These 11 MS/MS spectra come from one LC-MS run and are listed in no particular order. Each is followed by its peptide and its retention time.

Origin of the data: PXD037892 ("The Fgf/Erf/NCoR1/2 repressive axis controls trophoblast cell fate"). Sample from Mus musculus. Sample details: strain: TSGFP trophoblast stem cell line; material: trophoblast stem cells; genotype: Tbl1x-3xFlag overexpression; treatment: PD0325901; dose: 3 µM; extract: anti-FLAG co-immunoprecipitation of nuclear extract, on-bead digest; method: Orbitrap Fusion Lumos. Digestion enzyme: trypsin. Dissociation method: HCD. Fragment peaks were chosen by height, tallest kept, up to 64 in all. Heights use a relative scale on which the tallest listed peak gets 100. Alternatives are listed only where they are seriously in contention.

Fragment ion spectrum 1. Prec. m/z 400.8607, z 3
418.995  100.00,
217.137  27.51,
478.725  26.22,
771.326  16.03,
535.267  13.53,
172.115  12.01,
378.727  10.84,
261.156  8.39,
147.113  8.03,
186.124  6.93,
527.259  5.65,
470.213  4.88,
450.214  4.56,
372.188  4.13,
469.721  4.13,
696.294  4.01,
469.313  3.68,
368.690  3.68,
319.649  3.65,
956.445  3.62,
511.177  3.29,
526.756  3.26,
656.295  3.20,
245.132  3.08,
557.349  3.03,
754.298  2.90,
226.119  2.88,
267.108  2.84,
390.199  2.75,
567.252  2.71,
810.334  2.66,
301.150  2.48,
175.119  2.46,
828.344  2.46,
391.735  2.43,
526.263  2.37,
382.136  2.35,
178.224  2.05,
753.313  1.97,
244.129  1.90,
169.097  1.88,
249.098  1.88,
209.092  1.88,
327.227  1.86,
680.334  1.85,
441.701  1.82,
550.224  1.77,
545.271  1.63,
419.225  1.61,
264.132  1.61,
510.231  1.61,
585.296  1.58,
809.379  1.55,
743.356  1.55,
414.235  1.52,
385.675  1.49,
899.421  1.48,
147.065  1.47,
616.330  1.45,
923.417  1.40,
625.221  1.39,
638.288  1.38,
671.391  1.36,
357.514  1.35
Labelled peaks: y1+ +K 147.113 | y2+ +N 261.156 | y3+ +E 390.199 | y4+ +H 527.259 | y4++ 264.132 | y5+ +E 656.295 | y6+ +D 771.326 | y7+ +K 899.421 | y7++ 450.214 | y8+ +G 956.445 | y8++ 478.725 | y9++ +L 535.267 | b2+ +ML 245.132 | b5+ +GKD 545.271 | y2-NH3+ 244.129 | y3-H2O+ 372.188 | y4-NH3+ 510.231 | y5-H2O+ 638.288 | y5-H2O++ 319.649 | y6-H2O+ 753.313 | y6-NH3+ 754.298 | y7-NH3++ 441.701 | y8-H2O++ 469.721 | y8-NH3++ 470.213 | y9-H2O++ 526.263 | y9-NH3++ 526.756 | a2+ 217.137 | int(GK) 186.124 | int(EH-H2O) 249.098 | int(EH) 267.108 | int(GKD) 301.150 | int(DEH) 382.136 | int(LGKD) 414.235 | int(DEHE) 511.177
Candidates, best first:
1) MLGKDEHENK 99%
Elution time: 11.9 minutes

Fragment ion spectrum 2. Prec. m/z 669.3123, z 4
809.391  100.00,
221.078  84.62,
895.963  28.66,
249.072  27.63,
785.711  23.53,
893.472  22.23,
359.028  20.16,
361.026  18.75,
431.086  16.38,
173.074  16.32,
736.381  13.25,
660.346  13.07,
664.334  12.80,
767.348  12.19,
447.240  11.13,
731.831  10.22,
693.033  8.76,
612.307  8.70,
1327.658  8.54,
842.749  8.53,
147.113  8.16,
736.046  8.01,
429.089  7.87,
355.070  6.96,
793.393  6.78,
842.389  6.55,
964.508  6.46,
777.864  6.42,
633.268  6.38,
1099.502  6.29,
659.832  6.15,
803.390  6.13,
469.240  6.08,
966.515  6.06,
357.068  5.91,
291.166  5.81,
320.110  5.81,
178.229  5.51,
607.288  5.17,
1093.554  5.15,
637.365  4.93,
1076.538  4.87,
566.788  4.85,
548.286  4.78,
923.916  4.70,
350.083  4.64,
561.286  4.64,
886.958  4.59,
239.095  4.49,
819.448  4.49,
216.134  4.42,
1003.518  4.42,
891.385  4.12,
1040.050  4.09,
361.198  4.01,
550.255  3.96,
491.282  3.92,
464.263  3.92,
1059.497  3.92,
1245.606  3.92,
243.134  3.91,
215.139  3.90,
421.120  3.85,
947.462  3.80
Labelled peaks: y1+ +K 147.113 | y3+ +GS 291.166 | y5+ +TV 491.282 | y9+ 893.472 | y9++ 447.240 | y10+ +A 964.508 | y11+ +E 1093.554 | y13+ +PH 1327.658 | y13++ 664.334 | y17++ 895.963 | y19++ +SK 1003.518 | y20+++ +A 693.033 | y21+++ +E 736.046 | y22+++ +C[Methylthio] 785.711 | y23+++ +A 809.391 | b2+ +C[Methylthio]V 249.072 | b3+ +A 320.110 | b16++ 891.385 | y2-H2O+ 216.134 | y17-H2O++ 886.958 | a2+ 221.078 | int(AC[Methylthio]E) 350.083 | int(AC[Methylthio]EA) 421.120 | int(KPTH) 464.263 | y21+++ iso1 736.381
Candidates, best first:
1) C[Methylthio]VAC[Methylthio]EASKPTHKPHEAPSAFTVGSK 99%
Elution time: 62.3 minutes

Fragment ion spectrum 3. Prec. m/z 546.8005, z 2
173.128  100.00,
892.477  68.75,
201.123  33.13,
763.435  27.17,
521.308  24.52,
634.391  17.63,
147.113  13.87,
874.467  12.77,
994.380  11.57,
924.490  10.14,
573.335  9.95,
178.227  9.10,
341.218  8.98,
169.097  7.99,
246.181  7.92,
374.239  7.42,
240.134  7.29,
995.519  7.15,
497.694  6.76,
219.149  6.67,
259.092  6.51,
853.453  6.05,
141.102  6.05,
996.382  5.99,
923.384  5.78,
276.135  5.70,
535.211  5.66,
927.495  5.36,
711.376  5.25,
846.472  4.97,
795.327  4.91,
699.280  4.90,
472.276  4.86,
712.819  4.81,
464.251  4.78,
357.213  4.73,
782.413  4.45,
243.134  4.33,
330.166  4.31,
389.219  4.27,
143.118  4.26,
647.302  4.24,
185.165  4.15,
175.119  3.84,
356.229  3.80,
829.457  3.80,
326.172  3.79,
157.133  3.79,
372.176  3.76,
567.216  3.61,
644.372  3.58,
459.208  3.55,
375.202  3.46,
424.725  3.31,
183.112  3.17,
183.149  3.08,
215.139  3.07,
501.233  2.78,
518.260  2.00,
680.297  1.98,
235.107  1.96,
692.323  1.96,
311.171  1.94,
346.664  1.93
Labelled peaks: y1+ +K 147.113 | y2+ +V 246.181 | y3+ +Q 374.239 | y4+ +F 521.308 | y5+ +L 634.391 | y6+ +E 763.435 | y7+ +E 892.477 | b2+ +SL 201.123 | b3+ +E 330.166 | b4+ +E 459.208 | y3-H2O+ 356.229 | y3-NH3+ 357.213 | y7-H2O+ 874.467 | b2-H2O+ 183.112 | a2+ 173.128 | int(LE-CO) 215.139 | int(LE) 243.134 | int(EE) 259.092 | int(FQ) 276.135 | int(LEE) 372.176 | int(FQV) 375.202 | int(LFQ) 389.219 | int(ELFQ) 518.260
Candidates, best first:
1) SLEELFQVK 99%
Elution time: 133.3 minutes

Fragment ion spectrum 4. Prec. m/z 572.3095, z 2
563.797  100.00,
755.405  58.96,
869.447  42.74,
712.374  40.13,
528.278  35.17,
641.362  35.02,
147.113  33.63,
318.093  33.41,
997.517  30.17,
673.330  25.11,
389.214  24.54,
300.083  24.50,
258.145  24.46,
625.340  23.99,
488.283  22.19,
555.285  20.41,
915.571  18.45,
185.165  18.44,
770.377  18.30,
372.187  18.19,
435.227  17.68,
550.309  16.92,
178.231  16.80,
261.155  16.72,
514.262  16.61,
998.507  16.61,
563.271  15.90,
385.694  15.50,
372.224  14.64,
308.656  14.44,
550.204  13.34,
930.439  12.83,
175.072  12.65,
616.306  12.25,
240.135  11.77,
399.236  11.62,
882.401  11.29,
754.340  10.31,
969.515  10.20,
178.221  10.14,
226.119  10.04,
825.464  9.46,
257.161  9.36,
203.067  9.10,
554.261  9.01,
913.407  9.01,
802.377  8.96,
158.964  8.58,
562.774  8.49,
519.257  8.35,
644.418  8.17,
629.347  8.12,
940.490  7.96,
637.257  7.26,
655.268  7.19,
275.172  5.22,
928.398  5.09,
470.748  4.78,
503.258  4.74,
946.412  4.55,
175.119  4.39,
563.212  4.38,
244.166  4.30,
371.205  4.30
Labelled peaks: y1+ +K 147.113 | y2+ +Q 275.172 | y3+ +N 389.214 | y4+ +N 503.258 | b3+ +RLE 399.236 | b4+ +E 528.278 | b5+ +L 641.362 | b6+ +N 755.405 | b7+ +N 869.447 | b7++ 435.227 | y2-H2O+ 257.161 | y2-NH3+ 258.145 | y3-H2O+ 371.205 | y3-NH3+ 372.187 | prec-NH3++ 563.797
Candidates, best first:
1) RLEELNNQK 99%
Probably mixed in: DSDLSHVQNK (2+, m/z 571.78): b2+ 203.067 | y2+ 261.155 | b3+ 318.093 | y4+ 488.283 | y5+ 625.340 | b6+ 655.268 | y6+ 712.374 | b7+ 754.340 | y7+ 825.464 | b8+ 882.401 | y8+ 940.490
Elution time: 25.2 minutes

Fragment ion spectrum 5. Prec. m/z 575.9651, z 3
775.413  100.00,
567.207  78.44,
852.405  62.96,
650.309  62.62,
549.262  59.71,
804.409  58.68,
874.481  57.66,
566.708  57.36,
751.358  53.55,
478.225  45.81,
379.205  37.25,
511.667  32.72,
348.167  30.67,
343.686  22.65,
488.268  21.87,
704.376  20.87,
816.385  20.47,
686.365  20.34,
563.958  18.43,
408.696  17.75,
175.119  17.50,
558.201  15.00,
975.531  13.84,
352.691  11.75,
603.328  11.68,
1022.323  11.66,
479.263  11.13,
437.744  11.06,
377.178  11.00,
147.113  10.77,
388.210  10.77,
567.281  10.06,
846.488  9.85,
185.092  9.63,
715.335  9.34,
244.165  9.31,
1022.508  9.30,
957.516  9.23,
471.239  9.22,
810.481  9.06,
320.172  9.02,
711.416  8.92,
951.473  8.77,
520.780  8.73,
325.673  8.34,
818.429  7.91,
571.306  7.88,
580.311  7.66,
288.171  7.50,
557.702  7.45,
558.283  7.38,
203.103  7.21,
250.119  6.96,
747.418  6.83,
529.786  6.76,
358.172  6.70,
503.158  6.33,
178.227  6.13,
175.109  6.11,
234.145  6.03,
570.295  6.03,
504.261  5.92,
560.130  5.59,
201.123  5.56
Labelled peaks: y1+ +R 175.119 | y3+ +SD 377.178 | y4+ +T 478.225 | y5+ +A 549.262 | y6+ +T 650.309 | y7+ +T 751.358 | y8+ +T 852.405 | y9+ +V 951.473 | y10+ +A 1022.508 | b4+ 504.261 | b5+ +V 603.328 | b6+ +T 704.376 | b6++ 352.691 | b7+ +A 775.413 | b7++ 388.210 | b8+ +V 874.481 | b8++ 437.744 | b9+ +T 975.531 | b9++ 488.268 | b6-H2O+ 686.365 | b6-H2O++ 343.686 | b7-CH4SO+ 711.416 | b7-H2O++ 379.205 | b8-CH4SO+ 810.481 | b9-H2O+ 957.516 | b9-H2O++ 479.263 | b10-H2O++ 529.786 | b11-H2O++ 580.311 | a7+ 747.418 | a8+ 846.488 | prec-NH3+++ 570.295 | int(TT-CO) 175.109 | int(TT-H2O) 185.092 | int(TV) 201.123 | int(TT) 203.103
Candidates, best first:
1) RVM[Oxidation]TVTAVTTTATSDR 99%
Elution time: 51.3 minutes

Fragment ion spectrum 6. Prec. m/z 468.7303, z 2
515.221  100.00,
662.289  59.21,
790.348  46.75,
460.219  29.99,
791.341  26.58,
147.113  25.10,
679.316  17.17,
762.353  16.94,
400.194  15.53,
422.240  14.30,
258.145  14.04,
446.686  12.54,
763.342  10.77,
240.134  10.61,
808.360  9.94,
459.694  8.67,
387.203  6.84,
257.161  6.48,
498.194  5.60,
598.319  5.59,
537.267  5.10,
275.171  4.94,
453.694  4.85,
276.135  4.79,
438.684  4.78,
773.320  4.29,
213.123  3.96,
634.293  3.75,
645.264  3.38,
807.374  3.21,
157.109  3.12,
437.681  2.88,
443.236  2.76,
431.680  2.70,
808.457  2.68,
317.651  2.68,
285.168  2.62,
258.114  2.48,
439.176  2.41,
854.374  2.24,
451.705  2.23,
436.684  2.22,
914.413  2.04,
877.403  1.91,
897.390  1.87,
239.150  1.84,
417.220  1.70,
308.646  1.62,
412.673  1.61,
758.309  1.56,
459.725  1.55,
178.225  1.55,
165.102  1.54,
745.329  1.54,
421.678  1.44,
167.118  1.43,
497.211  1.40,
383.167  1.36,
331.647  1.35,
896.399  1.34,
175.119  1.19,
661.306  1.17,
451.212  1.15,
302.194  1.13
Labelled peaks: y1+ +K 147.113 | y2+ +Q 275.171 | y3+ +F 422.240 | y4+ +D 537.267 | b2+ +RQ 285.168 | b3+ +D 400.194 | b4+ +D 515.221 | b4++ 258.114 | b5+ +F 662.289 | b5++ 331.647 | b6+ +Q 790.348 | y2-H2O+ 257.161 | y2-NH3+ 258.145 | b3-NH3+ 383.167 | b4-H2O+ 497.211 | b4-NH3+ 498.194 | b5-NH3+ 645.264 | b6-NH3+ 773.320 | a5+ 634.293 | a6+ 762.353 | prec-H2O++ 459.725 | prec-NH3++ 460.219 | int(FQ) 276.135
Candidates, best first:
1) RQDDFQK 99%
Elution time: 14.6 minutes

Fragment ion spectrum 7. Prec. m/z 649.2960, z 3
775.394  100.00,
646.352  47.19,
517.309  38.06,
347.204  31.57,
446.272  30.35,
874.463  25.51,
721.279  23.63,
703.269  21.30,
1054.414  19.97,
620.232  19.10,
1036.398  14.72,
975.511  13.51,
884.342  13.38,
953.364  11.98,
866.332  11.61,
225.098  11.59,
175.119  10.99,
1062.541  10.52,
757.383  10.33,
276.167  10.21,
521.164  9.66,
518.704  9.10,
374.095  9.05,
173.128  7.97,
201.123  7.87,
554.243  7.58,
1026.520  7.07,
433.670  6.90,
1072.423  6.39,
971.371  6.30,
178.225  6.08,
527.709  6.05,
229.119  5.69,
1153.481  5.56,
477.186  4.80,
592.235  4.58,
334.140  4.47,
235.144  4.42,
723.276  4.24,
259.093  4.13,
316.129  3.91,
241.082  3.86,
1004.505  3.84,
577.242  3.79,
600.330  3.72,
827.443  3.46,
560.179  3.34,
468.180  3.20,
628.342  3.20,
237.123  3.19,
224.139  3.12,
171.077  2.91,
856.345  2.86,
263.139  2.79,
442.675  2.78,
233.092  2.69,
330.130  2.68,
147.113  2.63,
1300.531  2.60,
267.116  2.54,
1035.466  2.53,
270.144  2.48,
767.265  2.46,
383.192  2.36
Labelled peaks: y1+ +R 175.119 | y2+ +T 276.167 | y3+ +A 347.204 | y4+ +V 446.272 | y5+ +A 517.309 | y6+ +E 646.352 | y7+ +E 775.394 | y8+ +V 874.463 | y9+ +T 975.511 | y10+ +S 1062.541 | b2+ +SH 225.098 | b3+ +C[Methylthio] 374.095 | b4+ +F 521.164 | b5+ +V 620.232 | b6+ +T 721.279 | b7+ +Y 884.342 | b7++ 442.675 | b8+ +S 971.371 | b9+ +T 1072.423 | b11+ +VE 1300.531 | y6-H2O+ 628.342 | y7-H2O+ 757.383 | b6-H2O+ 703.269 | b7-H2O+ 866.332 | b7-H2O++ 433.670 | b8-H2O+ 953.364 | b8-H2O++ 477.186 | b9-H2O+ 1054.414 | b9-H2O++ 527.709 | b10-H2O+ 1153.481 | b10-H2O++ 577.242 | a5+ 592.235 | a7+ 856.345 | int(VT-CO) 173.128 | int(VT) 201.123 | int(VE) 229.119 | int(EE-H2O) 241.082 | int(EE) 259.093 | int(EEA) 330.130
Candidates, best first:
1) SHC[Methylthio]FVTYSTVEEAVATR 99%
Elution time: 124.4 minutes

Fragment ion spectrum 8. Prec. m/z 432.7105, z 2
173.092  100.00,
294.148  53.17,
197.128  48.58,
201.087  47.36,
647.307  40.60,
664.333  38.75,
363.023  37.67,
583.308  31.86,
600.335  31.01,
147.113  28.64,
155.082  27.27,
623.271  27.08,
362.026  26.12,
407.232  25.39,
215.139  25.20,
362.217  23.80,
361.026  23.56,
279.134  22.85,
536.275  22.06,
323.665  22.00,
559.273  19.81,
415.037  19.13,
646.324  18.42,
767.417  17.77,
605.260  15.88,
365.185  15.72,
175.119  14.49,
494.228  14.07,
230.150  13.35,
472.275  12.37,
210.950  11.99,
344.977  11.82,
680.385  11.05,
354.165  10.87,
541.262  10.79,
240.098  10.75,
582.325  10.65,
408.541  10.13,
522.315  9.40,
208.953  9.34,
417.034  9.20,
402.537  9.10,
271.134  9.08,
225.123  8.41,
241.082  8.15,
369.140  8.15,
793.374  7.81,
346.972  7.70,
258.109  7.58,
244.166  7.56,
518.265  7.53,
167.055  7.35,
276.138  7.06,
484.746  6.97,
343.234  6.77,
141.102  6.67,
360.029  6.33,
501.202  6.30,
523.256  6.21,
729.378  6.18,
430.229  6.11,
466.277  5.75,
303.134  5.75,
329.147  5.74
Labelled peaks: y1+ +K 147.113 | y2+ +M[Oxidation] 294.148 | y3+ +I 407.232 | y4+ +E 536.275 | y5+ +Q 664.333 | y6+ +E 793.374 | b2+ +AE 201.087 | b3+ +Q 329.147 | y2-CH4SO+ 230.150 | y2-H2O+ 276.138 | y3-CH4SO+ 343.234 | y4-CH4SO+ 472.275 | y4-H2O+ 518.265 | y5-CH4SO+ 600.335 | y5-H2O+ 646.324 | y5-NH3+ 647.307 | y5-H2O++ 323.665 | y6-CH4SO+ 729.378 | a2+ 173.092
Candidates, best first:
1) AEQEIM[Oxidation]K 99%
Elution time: 17.5 minutes

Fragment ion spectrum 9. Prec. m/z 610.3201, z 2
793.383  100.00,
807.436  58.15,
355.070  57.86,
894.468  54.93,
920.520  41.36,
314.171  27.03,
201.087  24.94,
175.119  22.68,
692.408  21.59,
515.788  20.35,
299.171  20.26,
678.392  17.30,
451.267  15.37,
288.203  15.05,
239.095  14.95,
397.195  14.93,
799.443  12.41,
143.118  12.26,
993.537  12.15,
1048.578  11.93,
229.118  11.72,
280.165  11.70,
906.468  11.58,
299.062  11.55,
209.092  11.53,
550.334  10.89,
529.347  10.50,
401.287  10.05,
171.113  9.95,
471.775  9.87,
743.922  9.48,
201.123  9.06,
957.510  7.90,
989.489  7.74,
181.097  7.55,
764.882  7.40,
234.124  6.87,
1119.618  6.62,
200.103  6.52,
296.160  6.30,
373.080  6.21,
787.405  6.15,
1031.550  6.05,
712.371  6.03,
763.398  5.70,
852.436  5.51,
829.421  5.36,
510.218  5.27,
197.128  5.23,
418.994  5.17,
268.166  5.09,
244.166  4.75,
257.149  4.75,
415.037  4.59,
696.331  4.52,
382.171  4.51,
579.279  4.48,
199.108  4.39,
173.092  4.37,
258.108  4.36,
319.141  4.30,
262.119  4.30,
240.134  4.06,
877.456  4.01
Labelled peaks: y1+ +R 175.119 | y2+ +L 288.203 | y3+ +I 401.287 | y4+ +Q 529.347 | y5+ +Y 692.408 | y6+ +D 807.436 | y7+ +S 894.468 | y8+ +V 993.537 | b2-H2O+ 209.092 | b5-H2O+ 510.218 | a2+ 199.108
Candidates, best first:
1) EPVSDYQILR 99%
Elution time: 96.8 minutes

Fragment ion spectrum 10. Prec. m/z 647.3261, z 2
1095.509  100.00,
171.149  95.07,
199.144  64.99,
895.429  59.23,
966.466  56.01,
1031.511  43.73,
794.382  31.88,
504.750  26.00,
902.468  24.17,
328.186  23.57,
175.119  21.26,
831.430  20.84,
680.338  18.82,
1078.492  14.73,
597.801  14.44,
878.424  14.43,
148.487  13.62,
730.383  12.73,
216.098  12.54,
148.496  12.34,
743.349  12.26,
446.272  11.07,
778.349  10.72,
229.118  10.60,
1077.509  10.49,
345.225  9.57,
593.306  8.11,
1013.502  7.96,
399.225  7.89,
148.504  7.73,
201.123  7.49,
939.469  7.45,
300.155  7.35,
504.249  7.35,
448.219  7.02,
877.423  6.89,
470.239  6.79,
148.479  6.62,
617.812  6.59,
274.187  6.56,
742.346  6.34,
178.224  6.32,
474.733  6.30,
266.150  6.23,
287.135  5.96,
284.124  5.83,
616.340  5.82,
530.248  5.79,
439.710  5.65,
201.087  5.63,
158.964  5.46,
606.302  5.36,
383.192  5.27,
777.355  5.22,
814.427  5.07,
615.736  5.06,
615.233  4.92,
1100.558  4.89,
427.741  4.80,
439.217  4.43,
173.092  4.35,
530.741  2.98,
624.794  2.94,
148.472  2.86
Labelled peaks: y1+ +R 175.119 | y2+ +V 274.187 | y3+ +A 345.225 | y4+ +T 446.272 | y5+ +M[Oxidation] 593.306 | y6+ +S 680.338 | y7+ +N 794.382 | y8+ +T 895.429 | y8++ 448.219 | y9+ +A 966.466 | y10+ +E 1095.509 | b2+ +VV 199.144 | b3+ +E 328.186 | b4+ +A 399.225 | y6-CH4SO+ 616.340 | y7-CH4SO+ 730.383 | y7-NH3+ 777.355 | y8-CH4SO+ 831.430 | y8-H2O+ 877.423 | y8-H2O++ 439.217 | y8-NH3++ 439.710 | y9-CH4SO+ 902.468 | y9-H2O++ 474.733 | y10-CH4SO+ 1031.511 | y10-NH3+ 1078.492 | a2+ 171.149 | int(AT) 173.092 | int(EA) 201.087 | int(VE-CO) 201.123 | int(TN) 216.098 | int(VE) 229.118 | int(ATN) 287.135 | int(VEA) 300.155
Candidates, best first:
1) VVEATNSM[Oxidation]TAVR 99%
Elution time: 36.3 minutes

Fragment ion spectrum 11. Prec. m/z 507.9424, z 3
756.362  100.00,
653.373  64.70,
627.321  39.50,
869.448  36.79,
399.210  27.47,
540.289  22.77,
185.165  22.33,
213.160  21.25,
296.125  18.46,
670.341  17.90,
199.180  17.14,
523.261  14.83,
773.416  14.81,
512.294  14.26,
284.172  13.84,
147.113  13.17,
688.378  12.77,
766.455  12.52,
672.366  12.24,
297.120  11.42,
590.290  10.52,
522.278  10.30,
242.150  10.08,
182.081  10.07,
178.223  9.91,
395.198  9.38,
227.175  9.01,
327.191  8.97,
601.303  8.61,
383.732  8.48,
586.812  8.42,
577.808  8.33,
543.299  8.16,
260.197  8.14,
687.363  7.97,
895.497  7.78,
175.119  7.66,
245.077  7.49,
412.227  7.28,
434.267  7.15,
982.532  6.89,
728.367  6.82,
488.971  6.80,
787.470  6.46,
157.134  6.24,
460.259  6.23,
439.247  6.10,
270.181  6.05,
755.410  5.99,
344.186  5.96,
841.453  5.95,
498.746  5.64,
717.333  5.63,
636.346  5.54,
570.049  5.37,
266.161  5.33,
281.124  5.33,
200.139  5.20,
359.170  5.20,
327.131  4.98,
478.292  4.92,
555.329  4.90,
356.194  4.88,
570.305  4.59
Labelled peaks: y1+ +K 147.113 | y2+ +H 284.172 | y3+ +Q 412.227 | y4+ +Q 540.289 | y5+ +L 653.373 | y5++ 327.191 | y6+ +I 766.455 | y6++ 383.732 | y7+ +E 895.497 | b3+ +RQN 399.210 | b4+ +L 512.294 | b5+ +D 627.321 | b6+ +E 756.362 | b7+ +I 869.448 | b8+ +L 982.532 | y2-H2O+ 266.161 | y4-H2O+ 522.278 | y4-NH3+ 523.261 | y5-NH3+ 636.346 | y7-H2O++ 439.247 | a6+ 728.367 | a7+ 841.453 | int(IL-CO) 199.180 | int(IL) 227.175 | int(LQ) 242.150 | int(DE) 245.077 | int(QNL) 356.194
Candidates, best first:
1) RQNLDEILQQHK 99%
Elution time: 64.6 minutes